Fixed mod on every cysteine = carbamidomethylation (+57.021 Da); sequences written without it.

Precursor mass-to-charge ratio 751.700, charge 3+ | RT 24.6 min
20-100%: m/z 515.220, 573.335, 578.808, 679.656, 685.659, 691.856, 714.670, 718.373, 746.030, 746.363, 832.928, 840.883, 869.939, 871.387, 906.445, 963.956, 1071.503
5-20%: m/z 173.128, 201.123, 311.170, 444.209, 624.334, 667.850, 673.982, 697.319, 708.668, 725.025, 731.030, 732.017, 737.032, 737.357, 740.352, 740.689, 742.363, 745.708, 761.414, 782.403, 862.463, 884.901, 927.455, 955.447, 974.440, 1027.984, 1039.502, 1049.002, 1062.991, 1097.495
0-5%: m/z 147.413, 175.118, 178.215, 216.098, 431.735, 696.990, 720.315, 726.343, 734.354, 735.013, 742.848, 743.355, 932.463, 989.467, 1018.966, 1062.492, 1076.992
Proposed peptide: RNEDGLGEPEGRASPDSPLTR
Estimated confidence: fairly high, 90%
Formula: C91H149N31O36
Theoretical neutral mass: 2252.0782 Da
Bond coverage: 8 of 20
Observed mass: 2252.078 Da
Residues the ladder does not order: N2-E3, G5-E8, P9-E10, G11-D16, S17-L19
Interpreted peaks: y1 at 175.118; b4 at 515.220; y5 at 573.335; y11^2 at 578.808; y13^2 at 691.856; parent-NH3^3 at 746.030; parent-NH3^3 iso1 at 746.363; b16^2 at 840.883; y17^2 at 869.939; b8 at 871.387; y18^2 at 927.455; b19^2 at 989.467; y20^2 at 1049.002; b10 at 1097.495

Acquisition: Frag. method: HCD. No biological sample was used; the peptides were synthesised.